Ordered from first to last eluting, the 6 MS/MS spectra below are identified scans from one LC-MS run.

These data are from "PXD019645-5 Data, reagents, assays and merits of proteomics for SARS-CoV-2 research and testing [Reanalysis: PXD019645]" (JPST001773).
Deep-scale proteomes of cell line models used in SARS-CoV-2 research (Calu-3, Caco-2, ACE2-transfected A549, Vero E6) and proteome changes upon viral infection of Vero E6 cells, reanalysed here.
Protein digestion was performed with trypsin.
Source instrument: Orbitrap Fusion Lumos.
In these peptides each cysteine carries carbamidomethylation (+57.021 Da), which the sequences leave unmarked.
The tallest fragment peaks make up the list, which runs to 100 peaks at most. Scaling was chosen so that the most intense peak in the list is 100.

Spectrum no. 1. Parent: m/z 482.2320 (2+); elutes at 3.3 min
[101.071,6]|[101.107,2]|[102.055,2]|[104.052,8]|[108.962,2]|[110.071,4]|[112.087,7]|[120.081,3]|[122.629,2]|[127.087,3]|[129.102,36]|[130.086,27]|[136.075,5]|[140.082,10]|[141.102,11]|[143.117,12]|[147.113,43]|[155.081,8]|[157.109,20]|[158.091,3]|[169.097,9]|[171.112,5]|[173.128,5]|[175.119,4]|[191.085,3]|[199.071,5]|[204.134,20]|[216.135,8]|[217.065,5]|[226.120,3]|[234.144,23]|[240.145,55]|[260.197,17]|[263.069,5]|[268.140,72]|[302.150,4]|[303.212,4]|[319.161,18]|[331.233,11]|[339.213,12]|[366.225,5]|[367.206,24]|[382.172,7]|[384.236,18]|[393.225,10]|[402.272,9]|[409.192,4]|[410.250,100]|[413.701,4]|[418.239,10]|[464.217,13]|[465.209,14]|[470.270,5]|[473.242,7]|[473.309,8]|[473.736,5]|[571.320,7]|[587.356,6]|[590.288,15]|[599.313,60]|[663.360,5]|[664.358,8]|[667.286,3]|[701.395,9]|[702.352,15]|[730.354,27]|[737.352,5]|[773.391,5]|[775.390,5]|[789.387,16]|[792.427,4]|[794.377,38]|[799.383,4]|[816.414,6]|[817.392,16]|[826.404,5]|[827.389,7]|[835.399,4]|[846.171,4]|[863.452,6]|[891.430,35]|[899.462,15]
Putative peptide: M(ox)DNNAAAIK
Certainty: 0.90
Cleavages seen: 8 of 8
Order not fixed by the main ion series: none
Peaks accounted for:
y1: 147.113
y1-H2O: 129.102
y1-NH3: 130.086
y2: 260.197
y3: 331.233
y4: 402.272
y7: 701.395
y5: 473.309
Imm-M: 104.052
y8: 816.414
y6: 587.356
b2-CH4SO: 199.071
b2: 263.069
y8-NH3: 799.383
Imm-K: 101.107

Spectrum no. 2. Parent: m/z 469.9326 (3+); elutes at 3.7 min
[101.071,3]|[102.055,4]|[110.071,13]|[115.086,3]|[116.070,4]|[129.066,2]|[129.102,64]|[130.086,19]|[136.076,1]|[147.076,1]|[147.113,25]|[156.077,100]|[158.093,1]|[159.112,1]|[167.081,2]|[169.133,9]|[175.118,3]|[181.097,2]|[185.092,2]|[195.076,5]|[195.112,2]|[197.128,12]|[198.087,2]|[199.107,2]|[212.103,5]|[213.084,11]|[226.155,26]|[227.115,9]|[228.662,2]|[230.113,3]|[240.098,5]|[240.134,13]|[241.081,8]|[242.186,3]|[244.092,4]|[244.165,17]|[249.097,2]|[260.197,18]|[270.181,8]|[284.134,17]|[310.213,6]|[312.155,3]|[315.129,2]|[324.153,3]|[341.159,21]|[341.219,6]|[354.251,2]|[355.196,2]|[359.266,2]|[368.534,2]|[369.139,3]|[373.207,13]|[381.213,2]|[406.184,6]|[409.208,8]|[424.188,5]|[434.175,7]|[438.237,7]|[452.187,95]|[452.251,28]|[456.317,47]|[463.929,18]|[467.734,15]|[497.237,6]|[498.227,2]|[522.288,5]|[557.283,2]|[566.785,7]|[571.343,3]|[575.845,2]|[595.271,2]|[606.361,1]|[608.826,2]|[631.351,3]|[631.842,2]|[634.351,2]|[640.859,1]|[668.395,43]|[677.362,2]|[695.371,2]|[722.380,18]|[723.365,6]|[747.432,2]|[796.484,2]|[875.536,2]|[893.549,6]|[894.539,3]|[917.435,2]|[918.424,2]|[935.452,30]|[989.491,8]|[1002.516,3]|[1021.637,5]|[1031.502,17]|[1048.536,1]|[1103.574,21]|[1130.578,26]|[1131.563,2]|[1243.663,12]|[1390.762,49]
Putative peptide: QEEKPKPDPVLK
Certainty: 0.99
Cleavages seen: 10 of 11
Order not fixed by the main ion series: Q1-E2
Peaks accounted for:
y1-H2O: 129.102
y4: 456.317
y6: 668.395
b8-NH3: 935.452
b10-H2O: 1130.578
y1: 147.113
y1-NH3: 130.086
parent-H2O 3+: 463.929
y2: 260.197
b6-H2O: 722.380
b9-H2O: 1031.502
b8-H2O 2+: 467.734
b11-H2O: 1243.663
internal PDPV: 409.208
b2-NH3: 241.081
internal PKPD: 438.237
b6-NH3: 723.365
internal PVL: 310.213
y9 3+: 341.219
b4-H2O: 497.237
y8: 893.549
b2-H2O: 240.098
y9: 1021.637
internal PDPVL: 522.288
Imm-E: 102.055
a1: 101.071
b3-H2O: 369.139
internal DPV: 312.155
b11 2+: 631.351
y5: 571.343
y2-H2O: 242.186
a2: 230.113
internal PKPDPV: 634.351
b5-NH3: 595.271
y3: 359.266
y7: 796.484
internal KPK: 354.251
internal EKP: 355.196
y4 2+: 228.662
y10 2+: 575.845
b10-NH3: 1131.563
y8-H2O: 875.536

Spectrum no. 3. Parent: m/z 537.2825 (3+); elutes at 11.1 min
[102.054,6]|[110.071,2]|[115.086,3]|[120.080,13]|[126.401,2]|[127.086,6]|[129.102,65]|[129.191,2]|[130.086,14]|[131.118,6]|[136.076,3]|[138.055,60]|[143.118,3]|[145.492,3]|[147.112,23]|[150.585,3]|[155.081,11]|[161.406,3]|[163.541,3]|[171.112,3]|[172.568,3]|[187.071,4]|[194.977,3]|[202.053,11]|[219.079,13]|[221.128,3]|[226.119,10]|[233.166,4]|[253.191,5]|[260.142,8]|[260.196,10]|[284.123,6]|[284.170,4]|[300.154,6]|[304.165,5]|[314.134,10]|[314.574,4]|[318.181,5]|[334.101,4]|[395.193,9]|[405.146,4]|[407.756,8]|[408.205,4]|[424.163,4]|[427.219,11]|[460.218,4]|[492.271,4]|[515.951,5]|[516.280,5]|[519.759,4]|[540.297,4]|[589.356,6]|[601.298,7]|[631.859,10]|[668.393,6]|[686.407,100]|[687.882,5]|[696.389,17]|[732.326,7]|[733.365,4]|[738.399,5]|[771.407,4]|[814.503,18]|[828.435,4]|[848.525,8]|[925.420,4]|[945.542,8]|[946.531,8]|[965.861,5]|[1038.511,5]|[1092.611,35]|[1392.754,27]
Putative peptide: AM(ox)EGIFMKPSELLK
Certainty: 0.99
Cleavages seen: 10 of 13
Order not fixed by the main ion series: A1-M2, S10-L12
Peaks accounted for:
y6: 686.407
y1-H2O: 129.102
y9: 1092.611
y1: 147.112
y7: 814.503
y12 2+: 696.389
y1-NH3: 130.086
Imm-F: 120.080
b2: 219.079
b2-CH4SO: 155.081
internal PSEL: 427.219
y11 2+: 631.859
internal PSE: 314.134
y2: 260.196
y8: 945.542
y7 2+: 407.756
internal MK: 260.142
b6-CH4SO: 601.298
y6-H2O: 668.393
y5: 589.356
internal EGI: 300.154
Imm-E: 102.054
b3-CH4SO: 284.123
parent-CH4SO 3+: 515.951
internal GIF: 318.181
b4: 405.146
internal EG: 187.071
internal GI-CO: 143.118
internal GI: 171.112

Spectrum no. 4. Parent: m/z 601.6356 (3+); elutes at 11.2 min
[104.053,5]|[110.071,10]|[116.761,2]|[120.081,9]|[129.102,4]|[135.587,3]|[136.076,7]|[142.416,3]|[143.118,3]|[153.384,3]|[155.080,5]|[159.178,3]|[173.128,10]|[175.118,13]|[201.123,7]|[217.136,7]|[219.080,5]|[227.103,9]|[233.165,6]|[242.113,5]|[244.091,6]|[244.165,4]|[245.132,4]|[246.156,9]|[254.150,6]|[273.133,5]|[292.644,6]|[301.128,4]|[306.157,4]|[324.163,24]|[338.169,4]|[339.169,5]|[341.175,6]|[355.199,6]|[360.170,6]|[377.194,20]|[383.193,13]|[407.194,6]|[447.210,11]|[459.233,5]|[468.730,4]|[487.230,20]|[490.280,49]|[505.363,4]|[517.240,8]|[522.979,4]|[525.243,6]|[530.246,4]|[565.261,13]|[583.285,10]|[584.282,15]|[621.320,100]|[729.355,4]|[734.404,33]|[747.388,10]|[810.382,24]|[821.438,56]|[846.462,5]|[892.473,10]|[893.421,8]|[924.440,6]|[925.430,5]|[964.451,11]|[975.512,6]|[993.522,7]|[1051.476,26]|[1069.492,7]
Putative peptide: SVHYPPETASIMLMAR
Certainty: 0.99
Cleavages seen: 13 of 15
Order not fixed by the main ion series: S1-H3
Peaks accounted for:
y5: 621.320
y7: 821.438
y4: 490.280
y6: 734.404
b10-H2O: 1051.476
b3: 324.163
b7: 810.382
b4: 487.230
y3: 377.194
b5: 584.282
y1: 175.118
b9-H2O: 964.451
b8-H2O 2+: 447.210
internal SI-CO: 173.128
y8: 892.473
Imm-H: 110.071
y2: 246.156
internal PE: 227.103
b8-H2O: 893.421
b10: 1069.492
Imm-Y: 136.076
internal SI: 201.123
y9: 993.522
internal IM-CO: 217.136
y9-H2O: 975.512
b6 2+: 341.175
b5 2+: 292.644
y3-NH3: 360.170
a4: 459.233
Imm-M: 104.053
internal HY-CO: 273.133
internal IM: 245.132
internal HY: 301.128
b3-H2O: 306.157

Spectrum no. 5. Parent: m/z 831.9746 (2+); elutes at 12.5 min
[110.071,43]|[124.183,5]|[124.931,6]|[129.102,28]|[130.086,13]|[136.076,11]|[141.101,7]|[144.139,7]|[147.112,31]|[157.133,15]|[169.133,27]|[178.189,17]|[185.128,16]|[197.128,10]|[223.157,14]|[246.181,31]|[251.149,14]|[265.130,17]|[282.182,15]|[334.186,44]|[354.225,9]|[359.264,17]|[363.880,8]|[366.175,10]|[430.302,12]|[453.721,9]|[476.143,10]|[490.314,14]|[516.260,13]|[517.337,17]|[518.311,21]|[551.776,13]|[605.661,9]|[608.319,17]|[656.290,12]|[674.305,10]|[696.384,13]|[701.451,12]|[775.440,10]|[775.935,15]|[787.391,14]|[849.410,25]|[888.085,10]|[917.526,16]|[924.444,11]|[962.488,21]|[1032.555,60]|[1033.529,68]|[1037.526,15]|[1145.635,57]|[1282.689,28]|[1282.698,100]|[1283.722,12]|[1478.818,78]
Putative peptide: IAPVHIDSEAISALVK
Certainty: 0.99
Cleavages seen: 14 of 15
Order not fixed by the main ion series: S8-E9
Peaks accounted for:
y12: 1282.698
y14: 1478.818
b10: 1033.529
y10: 1032.555
y11: 1145.635
internal PVH: 334.186
Imm-H: 110.071
y1: 147.112
y2: 246.181
y1-H2O: 129.102
internal PV-CO: 169.133
b9: 962.488
b5: 518.311
y5: 517.337
y3: 359.264
b12-H2O 2+: 608.319
b2: 185.128
y9: 917.526
y15 2+ isotope: 775.935
a2: 157.133
b3: 282.182
a5: 490.314
internal HI: 251.149
internal HI-CO: 223.157
y1-NH3: 130.086
y7: 701.451
y4: 430.302
y15 2+: 775.440
internal PV: 197.128
internal HID: 366.175

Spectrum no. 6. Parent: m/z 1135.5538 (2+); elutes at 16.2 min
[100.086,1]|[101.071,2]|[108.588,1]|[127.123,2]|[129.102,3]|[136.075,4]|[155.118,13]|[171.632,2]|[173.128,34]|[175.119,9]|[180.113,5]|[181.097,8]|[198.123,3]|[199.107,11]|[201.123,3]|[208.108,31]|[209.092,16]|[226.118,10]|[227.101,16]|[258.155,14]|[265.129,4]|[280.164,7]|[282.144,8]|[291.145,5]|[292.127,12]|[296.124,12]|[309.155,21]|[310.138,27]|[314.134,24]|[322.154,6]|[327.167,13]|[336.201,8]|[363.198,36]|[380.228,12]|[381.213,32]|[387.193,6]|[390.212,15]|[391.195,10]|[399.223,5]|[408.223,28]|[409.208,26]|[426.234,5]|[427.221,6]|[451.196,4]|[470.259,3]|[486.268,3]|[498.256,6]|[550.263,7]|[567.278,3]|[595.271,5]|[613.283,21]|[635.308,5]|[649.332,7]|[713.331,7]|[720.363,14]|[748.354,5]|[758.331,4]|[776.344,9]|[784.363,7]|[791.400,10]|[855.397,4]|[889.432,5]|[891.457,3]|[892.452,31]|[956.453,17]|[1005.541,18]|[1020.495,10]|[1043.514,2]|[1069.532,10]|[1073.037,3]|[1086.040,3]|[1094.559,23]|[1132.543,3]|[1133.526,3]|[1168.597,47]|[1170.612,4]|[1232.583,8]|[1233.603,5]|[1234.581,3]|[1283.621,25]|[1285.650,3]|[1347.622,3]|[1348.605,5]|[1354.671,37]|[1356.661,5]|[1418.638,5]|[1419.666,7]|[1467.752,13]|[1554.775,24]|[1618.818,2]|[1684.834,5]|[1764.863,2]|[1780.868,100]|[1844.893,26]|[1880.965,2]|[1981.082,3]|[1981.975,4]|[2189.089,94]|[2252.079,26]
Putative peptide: QPTVPESLADYITAAYVEM(ox)R
Certainty: 0.99
Cleavages seen: 15 of 19
Order not fixed by the main ion series: Q1-P2, P5-L8
Peaks accounted for:
y16-CH4SO: 1780.868
y10-CH4SO: 1168.597
b2-H2O: 208.108
y8-CH4SO: 892.452
b4-H2O: 408.223
b3-NH3: 310.138
y16: 1844.893
b4-NH3: 409.208
y11-CH4SO: 1283.621
internal PES: 314.134
y14-CH4SO: 1554.775
b3-H2O: 309.155
internal PESLAD: 613.283
y9-CH4SO: 1005.541
y8: 956.453
b2-NH3: 209.092
y2-CH4SO: 258.155
y6-CH4SO: 720.363
y13-CH4SO: 1467.752
b3: 327.167
internal PES-H2O: 296.124
y9: 1069.532
y7-CH4SO: 791.400
b2: 226.118
b10-H2O: 1020.495
y1: 175.119
y10: 1232.583
y5: 713.331
y4: 550.263
y5-CH4SO: 649.332
y6: 784.363
y2: 322.154
internal PESLA: 498.256
y12: 1418.638
b6-NH3: 635.308
b4: 426.234
y7: 855.397
y3: 451.196
Imm-Y: 136.075
y4-CH4SO: 486.268
y11: 1347.622
a2: 198.123
a1: 101.071